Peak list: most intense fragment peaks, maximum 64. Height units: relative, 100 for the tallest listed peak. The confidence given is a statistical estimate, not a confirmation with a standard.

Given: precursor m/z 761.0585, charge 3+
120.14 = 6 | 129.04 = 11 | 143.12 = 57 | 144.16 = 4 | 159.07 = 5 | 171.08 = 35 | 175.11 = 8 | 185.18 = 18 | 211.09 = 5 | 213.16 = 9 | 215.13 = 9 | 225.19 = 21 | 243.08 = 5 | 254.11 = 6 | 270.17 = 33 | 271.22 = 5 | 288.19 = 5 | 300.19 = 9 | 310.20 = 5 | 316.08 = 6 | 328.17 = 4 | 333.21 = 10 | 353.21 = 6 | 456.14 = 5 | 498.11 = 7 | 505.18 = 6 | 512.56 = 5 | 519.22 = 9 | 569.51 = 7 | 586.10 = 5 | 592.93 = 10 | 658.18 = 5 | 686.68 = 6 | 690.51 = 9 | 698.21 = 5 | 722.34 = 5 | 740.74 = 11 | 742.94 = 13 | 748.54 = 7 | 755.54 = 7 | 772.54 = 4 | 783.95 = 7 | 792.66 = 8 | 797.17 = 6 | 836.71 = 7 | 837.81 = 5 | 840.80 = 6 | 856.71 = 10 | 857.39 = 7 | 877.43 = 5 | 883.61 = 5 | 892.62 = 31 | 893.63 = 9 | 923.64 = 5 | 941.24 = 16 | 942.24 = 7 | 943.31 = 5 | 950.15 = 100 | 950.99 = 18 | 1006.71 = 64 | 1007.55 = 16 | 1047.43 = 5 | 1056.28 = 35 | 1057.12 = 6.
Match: GIVIDAEVLESVDRHEWWK - near certain
Modifications: none
Chemical formula: C104H157N27O31
Monoisotopic mass: 2280.1539 Da
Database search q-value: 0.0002
Protein: DNA-directed RNA polymerase subunit beta (rpoB, A0ABU5LLR7)
Neutral mass: 2280.154 Da
Residues whose order the peaks leave open: G1-I2, E7-V8, L9-E16, W18-K19
Annotated peaks: 129.04 (y1-H2O); 143.12 (a2); 159.07 (imm W); 171.08 (b2); 270.17 (b3); 316.08 (y2-NH3); 333.21 (y2); 519.22 (y3); 742.94 (y11(2+)); 856.71 (y13(2+)); 892.62 (y14(2+)); 950.15 (y15(2+)); 1006.71 (y16(2+)); 1056.28 (y17(2+))

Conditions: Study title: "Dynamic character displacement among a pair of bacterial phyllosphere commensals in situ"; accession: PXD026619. Organisms in this study: Rhizobium sp. Leaf68 and Sphingomonas sp. Leaf257. Proteolysis was carried out with trypsin. The mass spectrometer used was Orbitrap Fusion, with HCD as the fragmentation method. The fragment scans are low resolution (about ±0.5 m/z).